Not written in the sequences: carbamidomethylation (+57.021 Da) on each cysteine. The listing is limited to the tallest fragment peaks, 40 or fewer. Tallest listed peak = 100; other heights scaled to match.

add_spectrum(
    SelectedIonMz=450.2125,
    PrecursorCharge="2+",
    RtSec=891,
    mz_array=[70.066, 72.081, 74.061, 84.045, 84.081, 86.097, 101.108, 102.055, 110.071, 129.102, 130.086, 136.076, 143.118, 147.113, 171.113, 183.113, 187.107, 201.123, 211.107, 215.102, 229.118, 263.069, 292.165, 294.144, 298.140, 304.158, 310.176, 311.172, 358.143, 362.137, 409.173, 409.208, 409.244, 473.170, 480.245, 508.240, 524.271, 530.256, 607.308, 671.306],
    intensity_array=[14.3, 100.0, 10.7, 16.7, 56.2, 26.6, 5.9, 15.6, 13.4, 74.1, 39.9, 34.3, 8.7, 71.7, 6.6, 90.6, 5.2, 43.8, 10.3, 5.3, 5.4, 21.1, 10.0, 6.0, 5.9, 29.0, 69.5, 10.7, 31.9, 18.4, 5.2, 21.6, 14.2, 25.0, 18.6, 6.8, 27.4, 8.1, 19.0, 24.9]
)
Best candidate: EVM[Oxidation]DVYK
Chance of being right: 0.99
Could also be: none
Error: -0.2 ppm
Cleavages seen: 5 of 6
From protein: Tryptophan synthase beta chain 2 (trpB2, O27520)
Location: 66-72
Taxon: Methanothermobacter thermautotrophicus
Order not shown by the fragments: E1-V2
Fragment assignments: 72.081 is imm. V, 129.102 is y1-H2O, 147.113 is y1, 310.176 is y2, 84.081 is imm. K-NH3, 201.123 is a2, 130.086 is y1-NH3, 136.076 is imm. Y, 358.143 is b3-H2O, 524.271 is y4, 473.170 is b4-H2O, 671.306 is y5, 263.069 is internal-M[Oxidation]D, 607.308 is y5-CH4SO, 362.137 is internal-VM[Oxidation]D, 84.045 is imm. E-H2O, 102.055 is a1, 409.244 is y3, 211.107 is b2-H2O, 292.165 is y2-H2O, 101.108 is imm. K, 229.118 is b2, 215.102 is internal-DV, 187.107 is internal-DV-CO

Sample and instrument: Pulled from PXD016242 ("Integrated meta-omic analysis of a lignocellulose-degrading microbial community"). The sample: organism: SEM1b microbial consortium (Ruminiclostridium thermocellum, Coprothermobacter proteolyticus, Methanothermobacter thermautotrophicus and others); material: cells from culture; medium: spruce cellulose medium; time: 23 h. Peptides were generated by digestion with trypsin. Instrument: Q Exactive (fragmentation by HCD).